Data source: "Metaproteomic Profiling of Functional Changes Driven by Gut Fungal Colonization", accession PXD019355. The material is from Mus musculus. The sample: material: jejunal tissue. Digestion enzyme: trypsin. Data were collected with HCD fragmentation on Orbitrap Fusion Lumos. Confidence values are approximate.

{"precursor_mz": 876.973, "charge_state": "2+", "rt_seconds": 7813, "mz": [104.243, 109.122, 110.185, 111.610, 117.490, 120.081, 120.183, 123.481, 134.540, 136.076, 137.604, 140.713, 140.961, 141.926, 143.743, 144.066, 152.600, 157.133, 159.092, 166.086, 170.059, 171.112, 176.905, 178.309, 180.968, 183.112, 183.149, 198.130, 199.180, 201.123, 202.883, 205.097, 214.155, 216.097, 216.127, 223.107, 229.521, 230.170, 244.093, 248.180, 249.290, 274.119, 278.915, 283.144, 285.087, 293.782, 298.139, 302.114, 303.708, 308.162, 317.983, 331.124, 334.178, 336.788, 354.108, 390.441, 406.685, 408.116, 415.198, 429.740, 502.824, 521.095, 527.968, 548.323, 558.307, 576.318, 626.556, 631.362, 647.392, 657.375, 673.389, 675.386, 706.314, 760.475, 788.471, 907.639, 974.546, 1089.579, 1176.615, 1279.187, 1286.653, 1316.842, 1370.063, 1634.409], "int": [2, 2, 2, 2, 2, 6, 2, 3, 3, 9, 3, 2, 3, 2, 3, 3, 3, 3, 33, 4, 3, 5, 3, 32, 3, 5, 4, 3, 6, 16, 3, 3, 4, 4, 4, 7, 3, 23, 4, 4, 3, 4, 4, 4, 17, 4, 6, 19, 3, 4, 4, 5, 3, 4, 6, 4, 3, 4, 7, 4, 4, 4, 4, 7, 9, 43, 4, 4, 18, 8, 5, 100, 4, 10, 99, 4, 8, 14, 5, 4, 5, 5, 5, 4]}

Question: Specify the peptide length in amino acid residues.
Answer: 14 residues long.

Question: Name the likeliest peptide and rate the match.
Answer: [+229.1629]-STGTVIWDSQLLGF
Confidence in the match: 99%
Alternative assignments: none close

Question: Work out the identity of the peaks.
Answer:
120.081  Imm-F
159.092  Imm-W
166.086  y1
171.112  internal LG
183.112  internal TV-H2O
201.123  internal TV
205.097  y2-H2O
216.097  internal SQ
223.107  y2
230.170  tag ion
274.119  internal WD-CO
302.114  internal WD
331.124  internal DSQ
415.198  internal IWD
548.323  a4
558.307  b4-H2O
576.318  b4
647.392  a5
657.375  b5-H2O
675.386  b5
760.475  a6
788.471  b6
974.546  b7
1089.579  b8
1176.615  b9
1286.653  b10-H2O

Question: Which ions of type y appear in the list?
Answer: y1 and y2.